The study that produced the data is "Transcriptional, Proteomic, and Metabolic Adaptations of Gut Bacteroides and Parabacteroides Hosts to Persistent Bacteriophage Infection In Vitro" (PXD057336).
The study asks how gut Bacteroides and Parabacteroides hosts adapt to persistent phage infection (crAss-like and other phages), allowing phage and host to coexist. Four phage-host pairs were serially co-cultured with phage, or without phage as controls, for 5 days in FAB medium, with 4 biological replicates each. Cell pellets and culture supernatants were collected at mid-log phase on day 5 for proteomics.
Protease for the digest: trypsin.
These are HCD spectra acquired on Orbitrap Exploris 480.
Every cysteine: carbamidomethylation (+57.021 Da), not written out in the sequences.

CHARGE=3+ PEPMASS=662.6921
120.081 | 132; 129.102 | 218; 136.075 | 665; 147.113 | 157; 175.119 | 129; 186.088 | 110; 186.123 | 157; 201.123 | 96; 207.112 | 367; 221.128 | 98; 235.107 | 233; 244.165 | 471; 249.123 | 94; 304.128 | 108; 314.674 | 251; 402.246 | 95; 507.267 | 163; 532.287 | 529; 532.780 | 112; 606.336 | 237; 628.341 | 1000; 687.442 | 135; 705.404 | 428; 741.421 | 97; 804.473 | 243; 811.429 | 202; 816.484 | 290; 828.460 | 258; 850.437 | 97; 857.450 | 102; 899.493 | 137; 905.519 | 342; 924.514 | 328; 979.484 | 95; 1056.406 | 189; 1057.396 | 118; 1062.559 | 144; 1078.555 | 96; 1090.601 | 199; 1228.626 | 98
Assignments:
136.075 imm. Y
175.119 y1
314.674 y6^2+
402.246 y4
628.341 y6
741.421 y7
811.429 b8
828.460 y8
899.493 y9
924.514 b9
1062.559 y10
1228.626 b12-17
Putative IDs:
1. KLSPENAAIYASLPEGVAR | 0.90
PTMs: none
Calculated monoisotopic mass: 1985.0582 Da
Mass error: -1.9 ppm
Backbone bonds with an ion: 8 of 18
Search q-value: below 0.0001
Protein's organism: Bacteroides intestinalis
Order taken from the database: K1-A8, P14-E15, G16-A18